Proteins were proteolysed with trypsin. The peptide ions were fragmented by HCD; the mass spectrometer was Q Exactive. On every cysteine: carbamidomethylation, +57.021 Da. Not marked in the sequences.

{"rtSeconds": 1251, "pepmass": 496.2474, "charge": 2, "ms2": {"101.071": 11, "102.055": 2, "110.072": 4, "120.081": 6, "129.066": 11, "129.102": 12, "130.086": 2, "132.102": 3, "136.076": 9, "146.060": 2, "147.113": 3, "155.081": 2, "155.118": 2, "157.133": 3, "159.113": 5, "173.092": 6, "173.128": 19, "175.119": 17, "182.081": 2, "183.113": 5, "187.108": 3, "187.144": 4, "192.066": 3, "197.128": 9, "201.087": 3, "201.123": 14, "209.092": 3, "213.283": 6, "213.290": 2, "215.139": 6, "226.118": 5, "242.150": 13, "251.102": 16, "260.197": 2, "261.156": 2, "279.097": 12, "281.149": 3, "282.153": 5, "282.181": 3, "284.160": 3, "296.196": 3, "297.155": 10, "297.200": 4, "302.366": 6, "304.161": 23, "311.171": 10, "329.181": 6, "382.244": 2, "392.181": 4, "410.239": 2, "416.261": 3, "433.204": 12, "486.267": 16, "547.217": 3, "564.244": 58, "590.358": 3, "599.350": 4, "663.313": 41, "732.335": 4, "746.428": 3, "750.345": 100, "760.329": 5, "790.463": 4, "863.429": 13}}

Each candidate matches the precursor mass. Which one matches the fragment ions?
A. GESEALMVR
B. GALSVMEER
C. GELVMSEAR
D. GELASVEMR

Candidate B, GALSVMEER. In terms of matched b and y ions, the counts are 1 for A, 10 for B, 1 for C and 1 for D.

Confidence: 99%
Fragment annotation: a2 = 101.071 | immonium E = 102.055 | b2 = 129.066 | int SV-CO = 159.113 | int LS-CO = 173.128 | y1 = 175.119 | int LS-H2O = 183.113 | int SV = 187.108 | int LS = 201.123 | b3 = 242.150 | y2 = 304.161 | b4-H2O = 311.171 | b4 = 329.181 | b5-H2O = 410.239 | y3 = 433.204 | y4-NH3 = 547.217 | y4 = 564.244 | y5 = 663.313 | y6-H2O = 732.335 | y6 = 750.345 | y7 = 863.429